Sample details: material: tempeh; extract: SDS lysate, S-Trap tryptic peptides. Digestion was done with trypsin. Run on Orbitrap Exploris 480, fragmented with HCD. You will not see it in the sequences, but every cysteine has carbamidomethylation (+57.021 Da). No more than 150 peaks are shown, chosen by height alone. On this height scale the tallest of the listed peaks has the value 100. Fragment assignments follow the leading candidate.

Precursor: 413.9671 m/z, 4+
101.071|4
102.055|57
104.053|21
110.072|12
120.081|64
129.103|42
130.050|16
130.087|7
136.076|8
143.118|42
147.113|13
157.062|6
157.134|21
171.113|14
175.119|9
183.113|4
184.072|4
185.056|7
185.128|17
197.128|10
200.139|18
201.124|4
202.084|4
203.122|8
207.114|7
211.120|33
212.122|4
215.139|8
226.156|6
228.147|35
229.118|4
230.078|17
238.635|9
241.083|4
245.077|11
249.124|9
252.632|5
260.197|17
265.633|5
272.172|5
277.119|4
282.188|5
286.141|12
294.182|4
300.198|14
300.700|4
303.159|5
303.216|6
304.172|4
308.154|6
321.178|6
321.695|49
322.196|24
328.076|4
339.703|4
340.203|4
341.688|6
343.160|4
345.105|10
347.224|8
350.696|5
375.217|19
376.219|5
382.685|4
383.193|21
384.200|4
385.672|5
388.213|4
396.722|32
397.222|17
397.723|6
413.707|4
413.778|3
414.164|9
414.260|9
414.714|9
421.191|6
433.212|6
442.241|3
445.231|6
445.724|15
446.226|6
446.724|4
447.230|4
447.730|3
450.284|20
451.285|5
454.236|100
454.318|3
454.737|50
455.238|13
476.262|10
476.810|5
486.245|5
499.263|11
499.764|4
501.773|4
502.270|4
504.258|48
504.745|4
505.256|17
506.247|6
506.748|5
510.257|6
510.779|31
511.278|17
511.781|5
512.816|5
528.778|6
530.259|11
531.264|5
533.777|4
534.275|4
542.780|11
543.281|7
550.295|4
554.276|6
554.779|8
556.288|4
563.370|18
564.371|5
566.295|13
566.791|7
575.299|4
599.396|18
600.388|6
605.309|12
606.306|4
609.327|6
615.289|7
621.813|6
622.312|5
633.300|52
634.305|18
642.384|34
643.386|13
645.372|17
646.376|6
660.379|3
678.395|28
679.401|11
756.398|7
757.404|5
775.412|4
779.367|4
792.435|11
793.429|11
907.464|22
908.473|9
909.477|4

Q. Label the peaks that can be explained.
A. y7^2+ at 454.236, imm F at 120.081, imm E at 102.055, b5 at 633.300, y7^2+ M+1 at 454.737, b4 at 504.258, y1-H2O at 129.103, b2 at 228.147, b2-NH3 at 211.120, y6^2+ at 396.722, y8^2+ at 510.779, y5 at 678.395, y7 at 907.464, y3 at 450.284, b3 at 375.217, y4 at 563.370, b5 M+1 at 634.305, y6^2+ M+1 at 397.222, int(N(deam)N) at 230.078, y8^2+ M+1 at 511.278, y7-NH3^2+ at 445.724, y7^2+ M+2 at 455.238, y9-H2O^2+ at 566.295, y1 at 147.113, a5 at 605.309, y5 M+1 at 679.401, y6 at 792.435, int(N(deam)ND) at 345.105, a4 at 476.262, y7 M+1 at 908.473, int(FE-CO) at 249.124, a3 at 347.224, b5-H2O at 615.289, y1-NH3 at 130.087, y2 at 303.216, y7-H2O^2+ at 445.231, y7-NH3^2+ M+1 at 446.226, y6^2+ M+2 at 397.723, b4^2+ at 252.632, y8^2+ M+2 at 511.781, y3 M+1 at 451.285, y7^3+ at 303.159, y4 M+1 at 564.371, y4^2+ at 282.188, b4-H2O at 486.245, b3 M+1 at 376.219, y8-NH3^2+ at 502.270, int(LN(deam)-CO) at 201.124, y6-NH3 at 775.412, int(LN(deam)N) at 343.160, y9^2+ at 575.299, int(FE) at 277.119, b2-NH3 M+1 at 212.122, y8-H2O^2+ at 501.773, y6-NH3^2+ at 388.213, y5^2+ at 339.703, y7-NH3^2+ M+2 at 446.724, y7 M+2 at 909.477, int(N(deam)N-CO) at 202.084, int(LN(deam)) at 229.118, y5-H2O at 660.379

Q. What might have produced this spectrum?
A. ARFEELN(deam)NDLFRK
Confidence: very strong, 98%

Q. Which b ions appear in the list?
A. b2, b3, b4 and b5.

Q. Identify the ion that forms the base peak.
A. Ion y7^2+ is the peak at m/z 454.236: the last 7 residues (NNDLFRK), charge 2+.

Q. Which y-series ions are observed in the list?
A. y1, y2, y3, y4, y5, y6, y7, y8 and y9.

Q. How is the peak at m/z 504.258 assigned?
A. Peak at m/z 504.258, assigned b4: the first 4 residues (ARFE), charge 1+.